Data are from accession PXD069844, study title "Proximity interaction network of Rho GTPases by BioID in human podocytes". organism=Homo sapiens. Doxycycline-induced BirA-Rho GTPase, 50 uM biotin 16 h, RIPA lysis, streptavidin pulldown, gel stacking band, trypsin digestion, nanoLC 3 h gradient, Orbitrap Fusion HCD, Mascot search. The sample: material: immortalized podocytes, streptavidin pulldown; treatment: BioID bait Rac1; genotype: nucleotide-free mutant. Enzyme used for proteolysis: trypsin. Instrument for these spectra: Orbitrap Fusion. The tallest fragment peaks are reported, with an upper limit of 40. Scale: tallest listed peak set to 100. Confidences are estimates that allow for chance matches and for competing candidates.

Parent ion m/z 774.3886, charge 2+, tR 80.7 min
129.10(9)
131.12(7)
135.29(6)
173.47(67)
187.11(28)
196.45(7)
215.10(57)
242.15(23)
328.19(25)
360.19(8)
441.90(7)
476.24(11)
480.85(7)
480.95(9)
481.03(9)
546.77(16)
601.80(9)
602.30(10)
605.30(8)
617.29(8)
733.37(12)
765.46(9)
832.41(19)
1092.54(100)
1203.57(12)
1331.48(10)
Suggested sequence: DVLQPYVQESQNK
Conf.: 99%
PTMs: none
Chemical formula: C67H106N18O24
Theoretical neutral mass: 1546.7627 Da
Precursor error: -0.1 ppm
Intensity explained: 66%
Cleavages seen: 6 of 12
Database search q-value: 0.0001
Protein: Metalloreductase STEAP3 (STEAP3, Q658P3)
Protein positions: 234-246
Protein's organism: Homo sapiens
Measured neutral mass: 1546.763 Da
What each peak is:
129.10(9) <y_1-H2O>
131.12(7) <?>
135.29(6) <?>
173.47(67) <?>
187.11(28) <a_2>
196.45(7) <?>
215.10(57) <b_2>
242.15(23) <int. LQ>
328.19(25) <b_3>
360.19(8) <int. PYV>
441.90(7) <?>
476.24(11) <y_4>
480.85(7) <?>
480.95(9) <?>
481.03(9) <?>
546.77(16) <y_9^2>
601.80(9) <y_10-H2O^2>
602.30(10) <?>
605.30(8) <y_5>
617.29(8) <?>
733.37(12) <?>
765.46(9) <?>
832.41(19) <y_7>
1092.54(100) <y_9>
1203.57(12) <y_10-NH3>
1331.48(10) <?>